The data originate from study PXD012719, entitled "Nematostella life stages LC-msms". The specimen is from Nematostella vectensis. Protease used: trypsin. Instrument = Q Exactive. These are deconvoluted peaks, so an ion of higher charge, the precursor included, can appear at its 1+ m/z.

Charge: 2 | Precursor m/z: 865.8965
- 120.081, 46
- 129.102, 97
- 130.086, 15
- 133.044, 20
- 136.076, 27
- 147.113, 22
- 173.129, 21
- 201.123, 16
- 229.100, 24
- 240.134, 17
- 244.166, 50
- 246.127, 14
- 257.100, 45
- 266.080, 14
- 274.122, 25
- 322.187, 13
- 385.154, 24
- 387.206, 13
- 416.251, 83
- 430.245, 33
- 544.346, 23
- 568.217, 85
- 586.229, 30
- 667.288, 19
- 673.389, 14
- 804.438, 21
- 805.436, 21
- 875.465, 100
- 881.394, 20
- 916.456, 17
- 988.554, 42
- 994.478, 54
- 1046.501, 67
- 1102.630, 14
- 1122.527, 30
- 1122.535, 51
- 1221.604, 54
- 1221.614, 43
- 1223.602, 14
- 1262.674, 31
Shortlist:
* C[Pyro-carbamidomethyl]LQNSVMDIDAAWPK 75%
Precursor neutral mass: 1729.778 Da
Ions assigned:
mz,ion
129.102,y1-H2O
130.086,y1-NH3
147.113,y1
229.100,a2
244.166,y2
385.154,b3
430.245,y3
568.217,b5-H2O
586.229,b5
667.288,b6-H2O
1046.501,y9